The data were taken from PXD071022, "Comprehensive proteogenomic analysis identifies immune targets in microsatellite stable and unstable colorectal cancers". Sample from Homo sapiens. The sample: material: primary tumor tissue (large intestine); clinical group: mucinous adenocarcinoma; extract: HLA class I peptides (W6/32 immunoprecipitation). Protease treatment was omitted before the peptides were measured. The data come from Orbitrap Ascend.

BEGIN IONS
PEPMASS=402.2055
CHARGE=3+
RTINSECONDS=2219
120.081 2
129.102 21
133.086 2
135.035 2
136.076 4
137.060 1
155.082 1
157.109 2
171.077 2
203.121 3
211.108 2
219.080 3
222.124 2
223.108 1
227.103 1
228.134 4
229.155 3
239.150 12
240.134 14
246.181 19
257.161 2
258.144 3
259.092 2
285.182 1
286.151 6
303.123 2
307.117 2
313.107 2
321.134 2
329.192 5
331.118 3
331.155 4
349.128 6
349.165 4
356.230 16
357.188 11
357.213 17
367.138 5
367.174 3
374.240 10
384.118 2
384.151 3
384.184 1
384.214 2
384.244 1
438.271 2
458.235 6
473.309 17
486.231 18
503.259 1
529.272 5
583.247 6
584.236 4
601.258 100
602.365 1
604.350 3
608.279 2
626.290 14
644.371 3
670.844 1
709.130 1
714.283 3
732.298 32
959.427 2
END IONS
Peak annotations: 246.181: y2, 374.240: y3, 473.309: y4, 604.350: y5, 286.151: b2, 357.188: b3, 486.231: b4, 601.258: b5, 732.298: b6, 959.427: b8, 229.155: y2-NH3, 356.230: y3-H2O, 357.213: y3-NH3, 583.247: b5-H2O, 584.236: b5-NH3, 714.283: b6-H2O, 329.192: a3, 458.235: a4, 228.134: VQ internal, 257.161: QK internal
Ranking:
* REAEDMVQKV, confident
Formula: C49H85N15O18S | Theoretical neutral mass: 1203.5918 Da | Matched intensity: 65% | Cleavages seen: 7 of 9 | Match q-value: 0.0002 | Source protein: Mitotic spindle assembly checkpoint protein MAD1 (MAD1L1, Q9Y6D9) | Location: 436-445 | Protein's organism: Homo sapiens | Neutral mass: 1203.595 Da